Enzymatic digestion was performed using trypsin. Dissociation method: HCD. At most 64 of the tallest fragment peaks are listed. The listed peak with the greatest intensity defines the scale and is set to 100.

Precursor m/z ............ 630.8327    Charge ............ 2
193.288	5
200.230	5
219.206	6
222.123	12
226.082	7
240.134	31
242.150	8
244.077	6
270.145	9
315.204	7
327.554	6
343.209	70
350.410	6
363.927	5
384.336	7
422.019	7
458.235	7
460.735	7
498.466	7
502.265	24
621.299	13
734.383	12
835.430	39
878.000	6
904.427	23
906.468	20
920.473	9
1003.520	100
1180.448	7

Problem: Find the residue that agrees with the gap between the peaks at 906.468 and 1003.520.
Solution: Gap: 97.052 | Match: proline (P) | Residue mass: 97.053

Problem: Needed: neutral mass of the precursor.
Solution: 1259.651 Da, where the mass equals 2 times (m/z − 1.00728).

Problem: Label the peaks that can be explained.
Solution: 343.21 y3 +PAR, 458.24 y4 +D, 621.30 y5 +Y, 734.38 y6 +L, 835.43 y7 +T, 906.47 y8 +A, 1003.52 y9 +P, 502.27 y9^2, 240.13 b2-H2O, 270.15 int. PAT

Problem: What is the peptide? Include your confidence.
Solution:
  EKPATLYDPAR (prob. 99%)